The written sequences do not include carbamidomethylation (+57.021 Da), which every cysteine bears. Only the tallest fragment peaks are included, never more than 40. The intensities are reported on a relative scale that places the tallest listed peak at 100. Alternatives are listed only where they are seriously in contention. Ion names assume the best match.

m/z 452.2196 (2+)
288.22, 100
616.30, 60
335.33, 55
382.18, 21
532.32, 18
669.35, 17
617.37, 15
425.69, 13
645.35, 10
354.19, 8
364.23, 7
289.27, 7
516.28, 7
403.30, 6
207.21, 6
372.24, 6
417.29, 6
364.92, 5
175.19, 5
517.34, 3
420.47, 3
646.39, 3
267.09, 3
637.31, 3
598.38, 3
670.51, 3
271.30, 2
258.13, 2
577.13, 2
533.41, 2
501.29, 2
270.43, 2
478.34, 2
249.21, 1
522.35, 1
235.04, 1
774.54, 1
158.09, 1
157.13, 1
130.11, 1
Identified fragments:
| m/z | ion |
|---|---|
| 175.19 | y1 +R |
| 288.22 | y2 +L |
| 403.30 | y3 +D |
| 532.32 | y4 +E |
| 669.35 | y5 +H |
| 335.33 | y5 2+ |
| 372.24 | b3 +SFH |
| 501.29 | b4 +E |
| 616.30 | b5 +D |
| 157.13 | y1-H2O |
| 271.30 | y2-NH3 |
| 354.19 | b3-H2O |
| 598.38 | b5-H2O |
| 207.21 | a2 |
| 533.41 | y4 13C |
| 617.37 | b5 13C |
| 670.51 | y5 13C |
Sequence: SFHEDLR (0.99)
Mods: none
Calculated monoisotopic mass: 902.4246 Da
Mass error: +0.0 ppm
Matched intensity: 74%
Bonds covered: 5 of 6
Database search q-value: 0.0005
Species: Bacillus subtilis
Stretches of unproven order: S1-F2

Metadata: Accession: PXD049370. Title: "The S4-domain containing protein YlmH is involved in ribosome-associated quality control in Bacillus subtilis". The material is from Bacillus subtilis subsp. subtilis str. 168. Proteins were proteolysed with trypsin. Acquired on Q Exactive Plus. Fragment tolerance: 0.5 m/z.